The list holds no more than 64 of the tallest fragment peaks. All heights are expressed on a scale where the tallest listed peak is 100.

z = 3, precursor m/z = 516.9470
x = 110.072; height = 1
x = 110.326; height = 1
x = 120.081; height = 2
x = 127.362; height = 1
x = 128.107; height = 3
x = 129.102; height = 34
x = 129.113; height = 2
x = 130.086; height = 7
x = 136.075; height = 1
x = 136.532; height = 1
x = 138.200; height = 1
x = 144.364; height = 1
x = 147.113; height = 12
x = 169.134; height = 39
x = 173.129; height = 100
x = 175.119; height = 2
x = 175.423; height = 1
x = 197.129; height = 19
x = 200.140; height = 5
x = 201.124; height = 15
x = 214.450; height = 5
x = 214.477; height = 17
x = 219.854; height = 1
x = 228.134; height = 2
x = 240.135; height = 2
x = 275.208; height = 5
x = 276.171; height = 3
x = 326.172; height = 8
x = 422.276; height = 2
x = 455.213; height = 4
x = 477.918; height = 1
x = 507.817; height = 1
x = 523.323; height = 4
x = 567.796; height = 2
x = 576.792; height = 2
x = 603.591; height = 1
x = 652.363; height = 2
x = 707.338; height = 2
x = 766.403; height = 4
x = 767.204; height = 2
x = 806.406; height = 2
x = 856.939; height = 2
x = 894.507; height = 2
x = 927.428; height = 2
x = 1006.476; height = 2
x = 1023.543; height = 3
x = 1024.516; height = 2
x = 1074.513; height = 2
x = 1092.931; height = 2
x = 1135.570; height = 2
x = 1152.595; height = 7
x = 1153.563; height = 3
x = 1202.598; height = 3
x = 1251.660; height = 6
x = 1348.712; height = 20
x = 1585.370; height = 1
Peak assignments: {"147.113": "y_1 +K", "275.208": "y_2 +K", "422.276": "y_3 +F", "523.323": "y_4 +T", "652.363": "y_5 +E", "766.403": "y_6 +N", "894.507": "y_7 +K", "1023.543": "y_8 +E", "1152.595": "y_9 +E", "576.792": "y_9^2", "1251.660": "y_10 +V", "1348.712": "y_11 +P", "201.124": "b_2 +SL", "129.102": "y_1-18", "130.086": "y_1-17", "1135.570": "y_9-17", "567.796": "y_9-18^2", "173.129": "a_2", "169.134": "int PV-28", "197.129": "int PV", "276.171": "int FK", "326.172": "int PVE", "455.213": "int PVEE", "120.081": "F immonium"}
Putative IDs:
1) SLPVEEKNETFKK [99%]
Monoisotopic mass: 1547.8195 Da | Error: -0.2 ppm | Share of listed intensity explained: 80% | Backbone bonds with an ion: 11 of 12 | From protein: Ankyrin repeat, SAM and basic leucine zipper domain-containing protein 1 (Asz1, Q8VD46) | Location: 40-52 | Measured neutral mass: 1547.819 Da | Order taken from the database: S1-L2

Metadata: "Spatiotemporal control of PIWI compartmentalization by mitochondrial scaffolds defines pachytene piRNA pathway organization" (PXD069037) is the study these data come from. Organism: Mus musculus. Testis lysates immunoprecipitated with anti-ASZ1 or rabbit IgG on Protein A agarose; SDS elution, SP3 trypsin digestion; C18 PepMap 35-min gradient; Q Exactive HF-X, top-10 HCD DDA. Recorded for this sample: material: testis; genotype: wild type; time: adult; extract: immunoprecipitate. Enzymatic digestion was performed using trypsin. Charge deconvolution was applied to those fragments whose charge was readable.